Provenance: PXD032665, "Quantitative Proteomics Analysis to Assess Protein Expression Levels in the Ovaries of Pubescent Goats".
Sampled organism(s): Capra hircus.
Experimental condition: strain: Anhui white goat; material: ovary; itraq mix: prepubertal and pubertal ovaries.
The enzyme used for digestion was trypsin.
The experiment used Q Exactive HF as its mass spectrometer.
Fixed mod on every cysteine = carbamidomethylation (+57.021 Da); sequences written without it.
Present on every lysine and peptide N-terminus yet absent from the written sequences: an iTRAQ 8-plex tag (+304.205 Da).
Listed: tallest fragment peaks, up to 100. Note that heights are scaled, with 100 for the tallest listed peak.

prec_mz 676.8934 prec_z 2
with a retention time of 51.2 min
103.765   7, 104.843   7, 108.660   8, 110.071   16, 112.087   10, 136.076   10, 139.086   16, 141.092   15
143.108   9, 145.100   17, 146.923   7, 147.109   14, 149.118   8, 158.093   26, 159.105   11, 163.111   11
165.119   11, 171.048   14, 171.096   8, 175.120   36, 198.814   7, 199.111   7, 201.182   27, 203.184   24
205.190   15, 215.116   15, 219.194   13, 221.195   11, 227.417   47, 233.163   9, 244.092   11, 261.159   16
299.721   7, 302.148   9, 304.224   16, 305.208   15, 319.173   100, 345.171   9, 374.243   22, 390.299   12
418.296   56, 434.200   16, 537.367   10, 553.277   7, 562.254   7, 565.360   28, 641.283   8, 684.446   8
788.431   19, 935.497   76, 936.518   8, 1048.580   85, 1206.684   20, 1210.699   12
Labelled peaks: y_1 +R (175.120), y_3 +SG (319.173), y_4 +D (434.200), y_5 +Q (562.254), y_7 +LL (788.431), y_8 +F (935.497), b_1 +L (418.296), b_2 +F (565.360), y_1-NH3 (158.093), y_2-NH3 (215.116), y_3-NH3 (302.148), a_1 (390.299), a_2 (537.367), int(QD) (244.092), int(FL) (261.159), int(FLL) (374.243), imm(R-NH3) (112.087)
Best match: LFLLQDSGR (very high, 98%)
Mods: only the fixed ones; Monoisotopic mass: 1351.7767 Da; Intensity explained: 46%; Bonds covered: 6 of 8; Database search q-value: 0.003; Neutral mass: 1351.772 Da; Order not fixed by the main ion series: S7-G8